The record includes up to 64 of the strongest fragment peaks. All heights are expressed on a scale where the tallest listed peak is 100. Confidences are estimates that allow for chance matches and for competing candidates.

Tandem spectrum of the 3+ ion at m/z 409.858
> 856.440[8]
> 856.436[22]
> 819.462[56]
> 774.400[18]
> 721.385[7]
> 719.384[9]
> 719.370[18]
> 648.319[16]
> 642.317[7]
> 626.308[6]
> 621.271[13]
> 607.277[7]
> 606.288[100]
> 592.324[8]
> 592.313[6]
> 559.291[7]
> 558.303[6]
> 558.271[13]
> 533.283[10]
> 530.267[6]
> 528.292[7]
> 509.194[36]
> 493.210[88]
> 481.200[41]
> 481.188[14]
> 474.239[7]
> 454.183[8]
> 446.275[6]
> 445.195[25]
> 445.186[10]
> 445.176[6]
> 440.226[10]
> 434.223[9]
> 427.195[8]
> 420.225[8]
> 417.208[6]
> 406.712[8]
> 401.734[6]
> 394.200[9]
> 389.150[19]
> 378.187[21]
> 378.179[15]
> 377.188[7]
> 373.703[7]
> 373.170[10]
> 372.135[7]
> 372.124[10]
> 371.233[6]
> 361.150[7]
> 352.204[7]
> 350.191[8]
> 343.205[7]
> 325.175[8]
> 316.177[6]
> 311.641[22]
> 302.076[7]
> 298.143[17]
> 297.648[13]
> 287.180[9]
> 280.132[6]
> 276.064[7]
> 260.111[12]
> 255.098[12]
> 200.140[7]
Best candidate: HSM[Oxidation]HIIDC[Carbamidomethyl]AK
Conf.: 99%
PTMs: oxidation on M3 and carbamidomethylation on C8; Molecular formula: C50H82N16O16S2; Monoisotopic mass: 1226.5536 Da; Explained intensity: 46%; Bonds covered: 5 of 9; From protein: Probable transaldolase (fsa, A0A3M7L8T4); Residues: 171-180; Observed mass: 1226.552 Da; Order not shown by the fragments: H1-M3, C8-K10
Peak identities: 200.140: y2-H2O+, 255.098: b4++, 311.641: b5++, 361.150: y3-NH3+, 372.135: b3+, 378.179: y3+, 389.150: int. IDC[Carbamidomethyl], 445.195: b4-CH4SO+, 481.200: a4+, 493.210: y4+, 509.194: b4+, 606.288: y5+, 719.370: y6+, 856.436: y7+

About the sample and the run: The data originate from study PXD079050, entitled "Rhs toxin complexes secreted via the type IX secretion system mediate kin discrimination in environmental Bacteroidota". The sample material stems from Chryseobacterium nematophagum. Sample details: material: culture supernatant (secreted proteins); time: overnight culture; extract: TCA precipitation. Protease for the digest: trypsin. The spectra were recorded on timsTOF HT.